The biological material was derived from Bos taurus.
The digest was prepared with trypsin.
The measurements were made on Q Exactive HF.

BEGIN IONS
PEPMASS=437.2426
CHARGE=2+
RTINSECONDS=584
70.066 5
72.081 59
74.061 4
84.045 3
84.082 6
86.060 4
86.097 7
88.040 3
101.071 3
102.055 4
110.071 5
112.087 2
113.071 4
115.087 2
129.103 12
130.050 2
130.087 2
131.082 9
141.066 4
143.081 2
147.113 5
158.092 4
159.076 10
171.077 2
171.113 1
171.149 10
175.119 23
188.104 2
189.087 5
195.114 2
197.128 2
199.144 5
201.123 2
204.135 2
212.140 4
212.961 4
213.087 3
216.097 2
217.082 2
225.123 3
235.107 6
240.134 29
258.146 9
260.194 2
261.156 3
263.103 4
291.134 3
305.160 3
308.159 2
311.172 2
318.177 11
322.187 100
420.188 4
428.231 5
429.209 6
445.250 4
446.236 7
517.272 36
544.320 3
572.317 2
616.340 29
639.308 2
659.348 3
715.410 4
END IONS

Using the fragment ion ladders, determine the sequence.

The neutral mass is 872.471 Da for the 2+ precursor at m/z 437.2426.

For the y series, read from the C-terminus and start from water plus a proton (19.018):
y1 147.113: +128.095 = K
y2 204.135: +57.022 = G
y3 261.156: +57.021 = G
y4 318.177: +57.021 = G
y5 446.236: +128.059 = Q
y6 517.272: +71.036 = A
y7 616.340: +99.068 = V
y8 715.410: +99.070 = V
The last y ion falls 158.07 short of MH+, which corresponds to a gap that fits A + S, or G + T (order open)

Take a proton (1.007) as the start and read the b series from the N-terminus:
b2 159.076: +158.069 = a gap that fits A + S, or G + T (order open)
b3 258.146: +99.070 = V

Result: (158.069 Da)VVAQGGGK, incomplete where a mass is shown.

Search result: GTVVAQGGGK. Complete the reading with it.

158.069 = GT (calculated 158.069)
Total: 872.472 Da calculated, 872.471 Da from the precursor.

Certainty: near certain
Peak identities:
72.081 V immonium
517.272 y6
240.134 b3-H2O
616.340 y7
129.103 y1-H2O
318.177 y4
171.149 internal-VV-CO
159.076 b2
258.146 b3
131.082 a2
446.236 y5
84.082 K-NH3 immonium
429.209 y5-NH3
199.144 internal-VV
147.113 y1
74.061 T immonium
715.410 y8
141.066 b2-H2O
261.156 y3
84.045 Q-NH3 immonium
101.071 Q immonium
201.123 internal-TV
204.135 y2
130.087 y1-NH3
171.113 internal-VA